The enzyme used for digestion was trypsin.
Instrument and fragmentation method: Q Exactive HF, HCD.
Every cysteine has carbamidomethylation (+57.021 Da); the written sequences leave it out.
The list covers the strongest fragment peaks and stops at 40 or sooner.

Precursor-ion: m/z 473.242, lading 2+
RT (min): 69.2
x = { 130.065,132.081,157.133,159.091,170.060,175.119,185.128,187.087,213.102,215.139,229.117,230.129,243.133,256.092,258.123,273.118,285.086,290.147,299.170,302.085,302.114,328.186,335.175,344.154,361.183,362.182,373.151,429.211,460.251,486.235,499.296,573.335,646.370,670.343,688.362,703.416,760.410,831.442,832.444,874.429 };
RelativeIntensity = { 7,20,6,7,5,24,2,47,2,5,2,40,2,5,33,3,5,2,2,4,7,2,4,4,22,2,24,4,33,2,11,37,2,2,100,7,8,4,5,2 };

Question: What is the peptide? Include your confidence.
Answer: AWDLVADR
Confidence in the match: secure, 99%
Alternatives: none in contention

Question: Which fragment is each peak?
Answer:
y1 175.119
y2 290.147
y3 361.183
y4 460.251
y5 573.335
y6 688.362
b2 258.123
b3 373.151
b4 486.235
y2-NH3 273.118
y3-NH3 344.154
y7-NH3++ 429.211
a2 230.129
internal DL 229.117
internal WD 302.114
internal DLV 328.186
W immonium 159.091

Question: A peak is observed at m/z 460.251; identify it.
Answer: m/z 460.251 represents y4, namely the last 4 residues (VADR), charge 1+.

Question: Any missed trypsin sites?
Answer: No.